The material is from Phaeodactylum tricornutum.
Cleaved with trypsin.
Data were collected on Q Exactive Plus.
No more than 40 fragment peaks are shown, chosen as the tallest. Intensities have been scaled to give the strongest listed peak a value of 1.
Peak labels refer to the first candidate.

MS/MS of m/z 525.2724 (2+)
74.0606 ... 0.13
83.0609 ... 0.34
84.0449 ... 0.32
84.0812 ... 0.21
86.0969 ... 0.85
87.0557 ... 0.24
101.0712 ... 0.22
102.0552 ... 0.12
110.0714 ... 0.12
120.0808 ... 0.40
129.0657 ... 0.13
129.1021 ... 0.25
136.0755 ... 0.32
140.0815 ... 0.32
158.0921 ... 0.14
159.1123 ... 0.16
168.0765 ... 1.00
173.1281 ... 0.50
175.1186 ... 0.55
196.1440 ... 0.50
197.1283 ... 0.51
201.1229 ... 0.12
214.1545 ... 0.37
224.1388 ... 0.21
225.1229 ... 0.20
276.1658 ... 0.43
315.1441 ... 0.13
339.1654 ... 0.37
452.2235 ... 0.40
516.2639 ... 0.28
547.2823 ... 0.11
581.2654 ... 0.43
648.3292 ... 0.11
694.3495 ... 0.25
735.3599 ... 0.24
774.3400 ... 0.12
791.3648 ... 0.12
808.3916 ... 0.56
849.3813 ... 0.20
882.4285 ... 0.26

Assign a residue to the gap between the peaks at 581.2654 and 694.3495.
The gap amounts to 113.0841; the matching residue is leucine or isoleucine (L/I) at residue mass 113.0841.

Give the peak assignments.
* 175.1186 = y1 +R
* 452.2235 = y3 +YN
* 581.2654 = y4 +E
* 694.3495 = y5 +L
* 808.3916 = y6 +N
* 158.0921 = y1-NH3
* 791.3648 = y6-NH3
* 224.1388 = b2-H2O
* 225.1229 = b2-NH3
* 339.1654 = b3-NH3
* 101.0712 = a1
* 214.1545 = a2
* 516.2639 = parent-H2O^2+
* 84.0449 = immonium E-H2O
* 86.0969 = immonium L/I
* 87.0557 = immonium N
* 102.0552 = immonium E
* 136.0755 = immonium Y

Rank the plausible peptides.
QLNLEYNR
Probability correct: 0.99
Not ruled out: n/a